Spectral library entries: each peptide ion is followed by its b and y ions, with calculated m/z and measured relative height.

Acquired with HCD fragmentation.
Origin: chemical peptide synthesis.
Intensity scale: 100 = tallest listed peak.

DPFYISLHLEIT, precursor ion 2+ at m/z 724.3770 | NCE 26
120.066  10 (y1)
213.087  28 (b2)
233.150  40 (y2)
360.155  80 (b3)
487.243  9 (b8^2)
523.219  54 (b4)
608.306  100 (b10^2)
612.335  13 (y5)
636.303  23 (b5)
664.848  28 (b11^2)
812.451  39 (y7)
925.535  63 (y8)
973.478  14 (b8)
1086.562  9 (b9)
1088.599  47 (y9)
1215.604  94 (b10)
1235.667  23 (y10)
1328.688  10 (b11)

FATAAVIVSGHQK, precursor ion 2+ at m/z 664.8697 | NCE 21
147.113  8 (y1)
219.113  20 (b2)
275.171  20 (y2)
320.160  19 (b3)
391.198  16 (b4)
412.230  9 (y3)
462.235  41 (b5)
469.252  37 (y4)
469.775  4 (y9^2)
505.293  15 (y10^2)
555.817  90 (y11^2)
556.284  53 (y5)
561.303  45 (b6)
591.336  16 (y12^2)
591.817  5 (b12^2)
655.352  77 (y6)
674.387  30 (b7)
768.436  100 (y7)
773.456  14 (b8)
860.488  8 (b9)
867.505  66 (y8)
917.509  1 (b10)
938.542  43 (y9)
1009.579  15 (y10)
1054.568  15 (b11)
1110.627  15 (y11)
1181.664  1 (y12)
1182.627  6 (b12)

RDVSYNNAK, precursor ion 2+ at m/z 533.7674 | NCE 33
147.113  100 (y1)
218.150  29 (y2)
332.193  13 (y3)
425.196  14 (b7^2)
458.236  15 (b4)
621.299  20 (b5)
735.342  57 (b6)
849.385  50 (b7)
920.422  40 (b8)

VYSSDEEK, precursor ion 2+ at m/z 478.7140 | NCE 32
147.113  9 (y1)
263.139  13 (b2)
276.155  15 (y2)
405.198  6 (y3)
429.180  3 (y7^2)
520.225  6 (y4)
607.257  14 (y5)
694.289  100 (y6)
857.352  47 (y7)

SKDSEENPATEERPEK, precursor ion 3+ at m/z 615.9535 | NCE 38
147.113  16 (y1)
187.108  6 (y3^2)
216.134  20 (b2)
265.158  3 (y4^2)
331.161  7 (b3)
373.208  13 (y3)
395.664  5 (b7^2)
444.191  4 (b8^2)
444.725  10 (y7^2)
528.770  31 (y9^2)
547.236  5 (b5)
658.352  22 (y5)
676.278  14 (b6)
758.350  5 (y13^2)
787.394  27 (y6)
790.321  68 (b7)
815.863  7 (y14^2)
888.442  100 (y7)
959.479  34 (y8)
1056.532  47 (y9)
1170.575  7 (y10)

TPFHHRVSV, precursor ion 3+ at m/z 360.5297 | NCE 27
118.086  3 (y1)
199.108  2 (b2)
205.118  4 (y2)
299.177  15 (y5^2)
304.187  1 (y3)
367.706  55 (y6^2)
388.701  1 (b6^2)
438.235  1 (b7^2)
441.241  45 (y7^2)
460.288  11 (y4)
481.751  4 (b8^2)
483.235  1 (b4)
489.767  100 (y8^2)
597.347  52 (y5)
734.406  26 (y6)
881.474  7 (y7)

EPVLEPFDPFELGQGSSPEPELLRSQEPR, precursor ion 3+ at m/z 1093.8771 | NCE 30
175.119  3 (y1)
227.103  12 (b2)
272.172  54 (y2)
326.171  20 (b3)
386.707  1 (y6^2)
401.214  1 (y3)
439.255  33 (b4)
443.249  1 (y7^2)
499.791  2 (y8^2)
529.273  1 (y4)
568.298  35 (b5)
612.838  10 (y10^2)
616.305  4 (y5)
665.350  1 (b6)
725.886  6 (y12^2)
769.402  4 (y13^2)
812.419  1 (b7)
812.918  3 (y14^2)
841.429  10 (y15^2)
905.458  35 (y16^2)
927.446  2 (b8)
933.969  19 (y17^2)
990.511  14 (y18^2)
998.574  3 (y8)
1055.032  5 (y19^2)
1128.566  1 (y20^2)
1177.093  100 (y21^2)
1224.670  6 (y10)
1234.606  8 (y22^2)
1308.141  5 (y23^2)
1356.667  83 (y24^2)
1413.694  4 (b12)
1421.188  11 (y25^2)
1477.730  6 (y26^2)
1527.264  1 (y27^2)

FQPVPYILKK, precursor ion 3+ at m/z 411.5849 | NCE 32
147.113  16 (y1)
194.650  1 (y3^2)
251.192  1 (y4^2)
275.208  25 (y2)
276.134  42 (b2)
373.187  7 (b3)
381.250  41 (y6^2)
388.292  29 (y3)
430.784  2 (y7^2)
472.255  7 (b4)
479.310  2 (y8^2)
501.376  26 (y4)
569.308  3 (b5)
664.439  17 (y5)
732.372  1 (b6)
761.492  100 (y6)
860.560  5 (y7)

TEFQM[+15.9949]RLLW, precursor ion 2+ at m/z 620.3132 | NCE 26
205.097  100 (y1)
231.098  87 (b2)
318.181  40 (y2)
378.166  12 (b3)
405.184  17 (b6^2)
431.265  1 (y3)
431.734  4 (y6^2)
461.726  56 (b7^2)
505.268  68 (y7^2)
506.225  6 (b4)
518.268  43 (b8^2)
569.789  2 (y8^2)
587.366  20 (y4)
653.260  3 (b5)
734.402  32 (y5)
809.361  11 (b6)
862.460  39 (y6)
922.445  55 (b7)
1009.529  83 (y7)
1035.529  100 (b8)
1138.571  3 (y8)

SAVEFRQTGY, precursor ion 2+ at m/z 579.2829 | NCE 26
159.076  36 (b2)
182.081  19 (y1)
239.103  23 (y2)
258.145  27 (b3)
340.150  6 (y3)
386.193  1 (y6^2)
387.187  12 (b4)
409.711  3 (b7^2)
450.714  2 (y7^2)
460.235  4 (b8^2)
468.209  2 (y4)
488.746  3 (b9^2)
500.248  34 (y8^2)
534.256  2 (b5)
535.767  2 (y9^2)
624.310  20 (y5)
690.357  7 (b6)
771.378  67 (y6)
818.416  16 (b7)
900.421  100 (y7)
919.463  20 (b8)
976.485  15 (b9)
999.489  39 (y8)
1070.526  2 (y9)

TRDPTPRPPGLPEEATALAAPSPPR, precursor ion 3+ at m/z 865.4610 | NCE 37
175.119  14 (y1)
258.156  12 (b2)
272.172  2 (y2)
277.158  3 (y5^2)
369.224  16 (y3)
373.183  100 (b3)
412.722  6 (b7^2)
456.257  3 (y4)
470.236  2 (b4)
538.286  5 (b10^2)
553.309  28 (y5)
571.283  9 (b5)
594.828  8 (b11^2)
624.346  14 (y6)
695.383  27 (y7)
707.875  8 (b13^2)
772.397  10 (b14^2)
807.915  4 (b15^2)
808.468  19 (y8)
824.437  4 (b7)
837.446  3 (y17^2)
858.439  4 (b16^2)
879.505  16 (y9)
885.973  12 (y18^2)
893.958  14 (b17^2)
950.500  7 (b18^2)
964.023  2 (y19^2)
980.552  14 (y10)
986.018  7 (b19^2)
1012.550  4 (y20^2)
1021.537  13 (b20^2)
1051.589  15 (y11)
1070.063  3 (b21^2)
1111.600  92 (y22^2)
1113.579  9 (b22^2)
1169.114  6 (y23^2)
1180.632  13 (y12)
1309.675  3 (y13)
1406.727  18 (y14)
1519.812  3 (y15)
1576.833  3 (y16)
1673.886  3 (y17)
1770.938  8 (y18)

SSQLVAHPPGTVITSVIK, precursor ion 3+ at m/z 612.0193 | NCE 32
147.113  19 (y1)
175.071  19 (b2)
260.197  12 (y2)
303.130  14 (b3)
359.265  2 (y3)
416.214  9 (b4)
446.297  6 (y4)
507.813  9 (y10^2)
515.282  3 (b5)
547.345  22 (y5)
556.340  100 (y11^2)
624.869  17 (y12^2)
660.429  16 (y6)
709.922  27 (y14^2)
723.378  4 (b7)
759.497  5 (y7)
766.464  41 (y15^2)
830.493  7 (y16^2)
874.009  2 (y17^2)
917.567  5 (y9)
1014.619  23 (y10)
1111.672  92 (y11)

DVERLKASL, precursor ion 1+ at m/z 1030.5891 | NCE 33
215.103  9 (b2)
344.145  9 (b3)
418.266  9 (y4)
500.246  34 (b4)
531.350  6 (y5)
613.330  8 (b5)
687.451  40 (y6)
741.425  12 (b6)
812.462  9 (b7)
899.495  17 (b8)
915.562  100 (y8)

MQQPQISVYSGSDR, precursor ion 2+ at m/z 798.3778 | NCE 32
175.119  10 (y1)
260.106  49 (b2)
290.146  1 (y2)
377.178  1 (y3)
388.165  20 (b3)
434.199  4 (y4)
485.218  1 (b4)
521.231  9 (y5)
604.799  7 (y11^2)
613.276  1 (b5)
684.295  19 (y6)
726.360  2 (b6)
783.363  9 (y7)
870.395  38 (y8)
983.479  15 (y9)
1111.538  7 (y10)
1162.556  1 (b10)
1208.591  100 (y11)
1336.649  10 (y12)